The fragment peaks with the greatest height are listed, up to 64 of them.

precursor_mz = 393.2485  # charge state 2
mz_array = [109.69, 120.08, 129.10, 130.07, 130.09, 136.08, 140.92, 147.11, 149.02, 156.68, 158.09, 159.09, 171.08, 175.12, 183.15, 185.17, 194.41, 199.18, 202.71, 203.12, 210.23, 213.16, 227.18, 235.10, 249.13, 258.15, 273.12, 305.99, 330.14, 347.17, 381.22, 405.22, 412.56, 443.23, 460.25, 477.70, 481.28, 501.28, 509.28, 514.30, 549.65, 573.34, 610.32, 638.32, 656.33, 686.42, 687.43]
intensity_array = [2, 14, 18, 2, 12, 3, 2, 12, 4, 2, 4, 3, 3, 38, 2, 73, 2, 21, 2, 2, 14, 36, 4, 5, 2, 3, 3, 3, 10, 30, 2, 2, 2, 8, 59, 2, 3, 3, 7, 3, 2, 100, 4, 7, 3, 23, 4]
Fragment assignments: 175.12 -> y1 | 347.17 -> y3 | 460.25 -> y4 | 573.34 -> y5 | 686.42 -> y6 | 213.16 -> b2 | 158.09 -> y1-17 | 273.12 -> y2-17 | 330.14 -> y3-17 | 443.23 -> y4-17 | 185.17 -> a2 | 199.18 -> int. LI-28 | 227.18 -> int. LI
Candidates, best first: {"VLIIGDR": "99%"}
Modified residues: none
Calculated monoisotopic mass: 784.4807 Da
Precursor error: +2.2 ppm
Order not shown by the fragments: G5-D6

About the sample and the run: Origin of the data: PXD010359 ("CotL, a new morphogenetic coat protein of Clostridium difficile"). The sample was sourced from Clostridioides difficile 630. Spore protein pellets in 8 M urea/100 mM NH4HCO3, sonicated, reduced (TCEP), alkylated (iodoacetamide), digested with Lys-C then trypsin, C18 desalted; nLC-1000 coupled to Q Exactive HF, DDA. Experimental condition: strain: 630; material: spores; extract: total spore proteins, urea 8 M. Proteolytic enzyme: trypsin. The instrument was Q Exactive HF, and the fragmentation method was HCD.